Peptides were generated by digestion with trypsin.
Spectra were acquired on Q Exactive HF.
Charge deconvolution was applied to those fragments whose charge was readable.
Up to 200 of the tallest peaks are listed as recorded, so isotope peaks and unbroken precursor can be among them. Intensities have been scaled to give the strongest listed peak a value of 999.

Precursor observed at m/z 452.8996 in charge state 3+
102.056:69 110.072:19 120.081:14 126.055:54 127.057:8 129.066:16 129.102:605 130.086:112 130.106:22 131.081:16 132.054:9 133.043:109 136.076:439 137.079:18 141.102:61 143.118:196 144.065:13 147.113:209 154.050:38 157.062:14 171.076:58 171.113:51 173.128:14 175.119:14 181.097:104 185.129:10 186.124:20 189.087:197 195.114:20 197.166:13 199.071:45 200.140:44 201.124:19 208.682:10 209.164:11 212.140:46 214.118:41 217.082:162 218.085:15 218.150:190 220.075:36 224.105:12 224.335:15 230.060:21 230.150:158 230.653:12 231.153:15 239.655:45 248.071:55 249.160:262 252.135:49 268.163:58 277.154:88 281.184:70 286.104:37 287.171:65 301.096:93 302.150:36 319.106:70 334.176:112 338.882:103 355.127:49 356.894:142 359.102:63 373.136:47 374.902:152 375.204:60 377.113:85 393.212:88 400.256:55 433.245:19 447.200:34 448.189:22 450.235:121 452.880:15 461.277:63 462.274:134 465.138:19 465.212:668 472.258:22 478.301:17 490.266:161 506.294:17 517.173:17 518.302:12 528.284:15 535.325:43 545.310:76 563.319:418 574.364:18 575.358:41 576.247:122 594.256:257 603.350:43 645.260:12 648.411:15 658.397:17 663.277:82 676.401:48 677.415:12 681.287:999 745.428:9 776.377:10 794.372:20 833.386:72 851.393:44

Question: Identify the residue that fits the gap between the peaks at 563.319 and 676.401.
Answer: Gap of 113.082 observed, consistent with residue mass 113.084 for leucine or isoleucine (L/I).

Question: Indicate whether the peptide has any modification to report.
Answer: Yes, it is modified: carbamidomethylation on C9.

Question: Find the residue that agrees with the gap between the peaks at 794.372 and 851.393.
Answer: The residue matching the gap of 57.021 is glycine (G), residue mass 57.021.

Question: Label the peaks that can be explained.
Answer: 147.113 (y1 +K), 218.150 (y2 +A), 465.212 (y4 +C(+57.02)S), 594.256 (y5 +E), 681.287 (y6 +S), 794.372 (y7 +L), 851.393 (y8 +G), 230.150 (b2 +TK), 393.212 (b3 +Y), 506.294 (b4 +I), 563.319 (b5 +G), 676.401 (b6 +L), 129.102 (y1-H2O), 130.086 (y1-NH3), 200.140 (y2-H2O), 201.124 (y2-NH3), 287.171 (y3-H2O), 447.200 (y4-H2O), 448.189 (y4-NH3), 224.105 (y4-H2O²⁺), 576.247 (y5-H2O), 663.277 (y6-H2O), 833.386 (y8-H2O), 212.140 (b2-H2O), 375.204 (b3-H2O), 545.310 (b5-H2O), 658.397 (b6-H2O), 745.428 (b7-H2O), 478.301 (a4), 535.325 (a5), 648.411 (a6), 143.118 (internal IG-CO), 171.113 (internal IG), 189.087 (internal SE-CO), 199.071 (internal SE-H2O), 217.082 (internal SE), 220.075 (internal C(+57.02)S-CO), 230.060 (internal C(+57.02)S-H2O), 248.071 (internal C(+57.02)S), 249.160 (internal YI-CO), 277.154 (internal YI), 301.096 (internal C(+57.02)SA-H2O), 319.106 (internal C(+57.02)SA), 334.176 (internal YIG), 359.102 (internal SEC(+57.02)-H2O), 377.113 (internal SEC(+57.02)), 462.274 (internal KYIG), 102.056 (immonium E), 133.043 (immonium C(cam)), 136.076 (immonium Y), 130.106 (y1-H2O isotope), 137.079 (immonium Y isotope), 218.085 (internal SE isotope), 231.153 (b2 isotope)

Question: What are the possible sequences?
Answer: TKYIGLSEC(+57.02)SAK [confident]

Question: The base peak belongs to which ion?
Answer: The ion at m/z 681.287 is y6, corresponding to the last 6 residues (SECSAK), charge 1+.

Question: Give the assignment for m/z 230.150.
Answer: m/z 230.150 is labelled b2, which refers to the first 2 residues (TK), charge 1+.

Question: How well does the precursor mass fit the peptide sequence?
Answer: Since the calculated m/z is 452.8991, the error works out to +1.1 ppm.